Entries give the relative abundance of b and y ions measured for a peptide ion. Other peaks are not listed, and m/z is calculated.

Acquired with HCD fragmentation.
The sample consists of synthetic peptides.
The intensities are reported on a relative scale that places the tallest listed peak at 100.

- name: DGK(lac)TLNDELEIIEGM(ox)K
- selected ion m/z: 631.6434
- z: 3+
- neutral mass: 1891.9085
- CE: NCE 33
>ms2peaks
147.113 ... 22 y1
173.056 ... 3 b2
294.148 ... 14 y2
297.152 ... 6 y5^2+
351.170 ... 71 y3
353.694 ... 4 y6^2+
373.172 ... 72 b3
408.690 ... 5 b7^2+
473.212 ... 4 b8^2+
474.219 ... 36 b4
480.212 ... 77 y4
587.304 ... 11 b5
593.296 ... 100 y5
701.346 ... 13 b6
706.380 ... 70 y6
816.373 ... 26 b7
835.423 ... 68 y7
945.416 ... 28 b8
948.507 ... 20 y8
1058.500 ... 8 b9
1187.543 ... 8 b10
1192.577 ... 3 y10
1306.620 ... 3 y11
$$$$

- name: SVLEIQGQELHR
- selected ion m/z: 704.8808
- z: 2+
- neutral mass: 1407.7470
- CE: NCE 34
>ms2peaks
175.119 ... 63 y1
187.108 ... 57 b2
300.192 ... 41 b3
312.178 ... 18 y2
370.196 ... 3 y6^2+
425.262 ... 12 y3
429.234 ... 37 b4
434.225 ... 4 y7^2+
490.767 ... 10 y8^2+
542.318 ... 5 b5
554.305 ... 13 y4
555.289 ... 3 y9^2+
611.831 ... 12 y10^2+
682.363 ... 8 y5
739.385 ... 98 y6
867.443 ... 100 y7
980.527 ... 70 y8
984.500 ... 6 b9
1109.570 ... 51 y9
1222.654 ... 30 y10
$$$$

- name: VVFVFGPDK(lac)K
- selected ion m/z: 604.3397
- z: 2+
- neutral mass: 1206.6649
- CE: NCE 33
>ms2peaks
147.113 ... 17 y1
199.144 ... 58 b2
346.213 ... 47 b3
347.229 ... 45 y2
382.203 ... 4 y6^2+
445.281 ... 5 b4
462.256 ... 7 y3
505.271 ... 10 y8^2+
559.309 ... 30 y4
616.330 ... 62 y5
649.371 ... 3 b6
763.398 ... 100 y6
862.467 ... 27 y7
1009.535 ... 60 y8
1108.604 ... 4 y9
$$$$

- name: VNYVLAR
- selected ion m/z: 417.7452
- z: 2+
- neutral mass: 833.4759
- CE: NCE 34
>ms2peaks
175.119 ... 92 y1
214.119 ... 46 b2
246.156 ... 17 y2
359.240 ... 76 y3
377.182 ... 16 b3
458.309 ... 58 y4
621.372 ... 100 y5
735.415 ... 64 y6
$$$$

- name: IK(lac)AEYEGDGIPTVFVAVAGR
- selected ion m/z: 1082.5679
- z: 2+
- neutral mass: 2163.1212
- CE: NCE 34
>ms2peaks
175.119 ... 7 y1
232.140 ... 4 y2
303.178 ... 10 y3
314.207 ... 32 b2
385.245 ... 22 b3
402.246 ... 6 y4
473.283 ... 12 y5
514.287 ... 9 b4
572.352 ... 5 y6
677.350 ... 2 b5
719.420 ... 12 y7
806.393 ... 1 b6
818.488 ... 3 y8
863.415 ... 1 b7
919.536 ... 2 y9
978.441 ... 1 b8
1016.589 ... 100 y10
1035.463 ... 3 b9
1129.673 ... 4 y11
1148.547 ... 1 b10
1186.694 ... 33 y12
1301.721 ... 6 y13
1358.743 ... 31 y14
1487.785 ... 18 y15
1650.849 ... 14 y16
1762.890 ... 2 b16
1779.891 ... 5 y17
1850.928 ... 10 y18
$$$$

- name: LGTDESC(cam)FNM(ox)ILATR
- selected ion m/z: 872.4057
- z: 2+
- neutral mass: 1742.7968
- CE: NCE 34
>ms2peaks
171.113 ... 36 b2
175.119 ... 59 y1
272.160 ... 14 b3
276.167 ... 36 y2
347.204 ... 100 y3
387.187 ... 18 b4
460.288 ... 61 y4
573.372 ... 40 y5
720.407 ... 12 y6
834.450 ... 36 y7
981.519 ... 35 y8
$$$$

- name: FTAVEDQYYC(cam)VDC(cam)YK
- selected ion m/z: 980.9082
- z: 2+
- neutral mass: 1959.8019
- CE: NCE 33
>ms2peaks
147.113 ... 18 y1
249.123 ... 31 b2
310.176 ... 22 y2
320.160 ... 45 b3
419.229 ... 8 b4
470.207 ... 52 y3
585.234 ... 68 y4
684.302 ... 37 y5
844.333 ... 80 y6
1007.396 ... 100 y7
1170.459 ... 67 y8
1298.518 ... 15 y9
1413.545 ... 44 y10
1542.588 ... 62 y11
1641.656 ... 10 y12
1712.693 ... 6 y13
$$$$